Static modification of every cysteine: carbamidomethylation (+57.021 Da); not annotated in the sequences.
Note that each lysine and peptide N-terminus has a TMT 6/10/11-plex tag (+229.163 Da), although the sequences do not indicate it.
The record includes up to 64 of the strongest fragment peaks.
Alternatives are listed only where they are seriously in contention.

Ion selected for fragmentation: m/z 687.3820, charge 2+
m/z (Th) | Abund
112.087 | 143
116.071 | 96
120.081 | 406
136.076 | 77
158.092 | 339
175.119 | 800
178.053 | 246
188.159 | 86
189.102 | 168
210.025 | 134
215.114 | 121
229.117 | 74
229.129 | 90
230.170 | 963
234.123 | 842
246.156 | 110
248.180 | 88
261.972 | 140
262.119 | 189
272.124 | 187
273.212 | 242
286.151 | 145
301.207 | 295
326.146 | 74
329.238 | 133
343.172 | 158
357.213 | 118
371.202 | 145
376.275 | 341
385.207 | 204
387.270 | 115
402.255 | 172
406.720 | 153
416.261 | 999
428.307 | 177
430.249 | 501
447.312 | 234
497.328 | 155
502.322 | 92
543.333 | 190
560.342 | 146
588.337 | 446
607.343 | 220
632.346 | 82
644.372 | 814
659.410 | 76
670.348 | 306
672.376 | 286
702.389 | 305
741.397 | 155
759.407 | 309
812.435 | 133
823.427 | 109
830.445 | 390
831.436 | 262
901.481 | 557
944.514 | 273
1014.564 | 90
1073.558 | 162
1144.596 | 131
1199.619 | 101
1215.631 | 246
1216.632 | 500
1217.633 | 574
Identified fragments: immonium R-NH3 at 112.09, y1-NH3+ at 158.09, y1+ at 175.12, y2-NH3+ at 229.13, tag ion at 230.17, y2+ at 246.16, a1+ at 273.21, b1+ at 301.21, y3-NH3+ at 343.17, a2+ at 402.26, b2+ at 430.25, b3+ at 543.33, b4+ at 672.38, y7+ at 702.39, b5-H2O+ at 741.40, b5+ at 759.41, b6-H2O+ at 812.44, b6+ at 830.45, y8+ at 831.44, b7+ at 901.48, y9+ at 944.51, b8+ at 1014.56, y10+ at 1073.56
Candidates:
* AELESAALNAR | firm
PTMs: only the fixed ones; Precursor mass error: -1.4 ppm; Bonds covered: 10 of 10; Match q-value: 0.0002; Residues whose order the peaks leave open: none

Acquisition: The digestion used trypsin.